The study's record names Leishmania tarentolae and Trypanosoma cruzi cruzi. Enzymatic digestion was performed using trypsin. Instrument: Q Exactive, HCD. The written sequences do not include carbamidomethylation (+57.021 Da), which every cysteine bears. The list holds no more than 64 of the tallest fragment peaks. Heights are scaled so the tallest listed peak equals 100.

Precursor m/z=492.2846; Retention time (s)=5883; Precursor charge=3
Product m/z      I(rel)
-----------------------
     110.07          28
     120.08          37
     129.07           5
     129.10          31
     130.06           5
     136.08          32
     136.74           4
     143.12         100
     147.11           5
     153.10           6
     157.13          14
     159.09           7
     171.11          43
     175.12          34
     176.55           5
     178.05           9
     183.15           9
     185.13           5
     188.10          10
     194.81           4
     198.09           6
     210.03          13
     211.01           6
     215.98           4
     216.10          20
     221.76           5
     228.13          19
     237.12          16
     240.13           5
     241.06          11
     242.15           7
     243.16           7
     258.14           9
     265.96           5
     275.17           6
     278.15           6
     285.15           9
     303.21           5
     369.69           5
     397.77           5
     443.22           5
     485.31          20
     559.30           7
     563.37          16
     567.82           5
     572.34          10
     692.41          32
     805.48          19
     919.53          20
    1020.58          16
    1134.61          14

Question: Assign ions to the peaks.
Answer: 175.12 y_1 +R, 303.21 y_2 +K, 563.37 y_4 +FL, 692.41 y_5 +E, 805.48 y_6 +I, 919.53 y_7 +N, 1020.58 y_8 +T, 1134.61 y_9 +N, 567.82 y_9++, 171.11 b_2 +VA, 228.13 b_3 +G, 559.30 y_9-NH3++, 153.10 b_2-H2O, 143.12 a_2, 129.07 internal AG, 188.10 internal NT-CO, 198.09 internal NT-H2O, 216.10 internal NT, 242.15 internal AGI, 285.15 internal GIN, 443.22 internal INTN, 120.08 Imm-F

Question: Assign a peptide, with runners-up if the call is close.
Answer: VAGINTNIEFLKR - secure

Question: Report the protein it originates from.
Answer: Methylcrotonoyl-coa carboxylase biotinylated subunitprotein-like protein (LtaPh_3136200, A0A640KPA4, Leishmania tarentolae), residues 479 to 491.

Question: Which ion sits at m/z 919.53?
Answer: m/z 919.53 corresponds to y_7, i.e. the last 7 residues (NIEFLKR), charge 1+.

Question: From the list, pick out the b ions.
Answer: b2 and b3.

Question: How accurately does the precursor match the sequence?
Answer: Calculation gives m/z 492.2841, hence an error of +1.1 ppm.